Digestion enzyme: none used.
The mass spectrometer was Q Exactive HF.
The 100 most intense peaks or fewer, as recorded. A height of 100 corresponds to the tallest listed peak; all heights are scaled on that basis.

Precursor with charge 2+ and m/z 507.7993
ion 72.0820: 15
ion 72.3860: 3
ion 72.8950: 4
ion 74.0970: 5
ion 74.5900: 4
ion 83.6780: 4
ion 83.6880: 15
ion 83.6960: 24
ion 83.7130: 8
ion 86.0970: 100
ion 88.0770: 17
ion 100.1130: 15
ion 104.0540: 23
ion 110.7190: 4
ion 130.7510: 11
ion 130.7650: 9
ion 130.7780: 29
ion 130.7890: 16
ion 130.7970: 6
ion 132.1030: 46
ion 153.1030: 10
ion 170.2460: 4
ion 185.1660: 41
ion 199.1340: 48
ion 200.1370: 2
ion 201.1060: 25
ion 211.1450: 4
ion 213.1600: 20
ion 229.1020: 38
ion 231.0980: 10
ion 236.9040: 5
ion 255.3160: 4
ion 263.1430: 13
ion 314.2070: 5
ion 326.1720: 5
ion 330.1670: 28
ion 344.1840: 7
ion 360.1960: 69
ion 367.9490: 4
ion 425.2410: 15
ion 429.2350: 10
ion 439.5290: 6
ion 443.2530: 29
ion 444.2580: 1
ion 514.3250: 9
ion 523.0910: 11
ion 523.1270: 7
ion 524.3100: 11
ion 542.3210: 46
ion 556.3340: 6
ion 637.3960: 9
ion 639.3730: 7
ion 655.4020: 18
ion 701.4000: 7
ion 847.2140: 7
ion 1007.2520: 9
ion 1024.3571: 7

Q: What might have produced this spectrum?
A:
1) VITEVIPML [99%]

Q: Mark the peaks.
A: 72.0820 (immonium V); 86.0970 (immonium L/I); 104.0540 (immonium M); 132.1030 (y1); 185.1660 (a2); 201.1060 (PM-CO internal); 211.1450 (IP internal); 213.1600 (b2); 229.1020 (PM internal); 231.0980 (TE internal); 263.1430 (y2); 314.2070 (b3); 326.1720 (ITE-H2O internal); 330.1670 (TEV internal); 344.1840 (ITE internal); 360.1960 (y3); 425.2410 (b4-H2O); 443.2530 (b4); 444.2580 (b4 iso1); 514.3250 (a5); 524.3100 (b5-H2O); 542.3210 (b5); 637.3960 (b6-H2O); 655.4020 (b6); 701.4000 (y6)

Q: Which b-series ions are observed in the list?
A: b2, b3, b4, b5 and b6.

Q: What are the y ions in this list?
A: y1, y2, y3 and y6.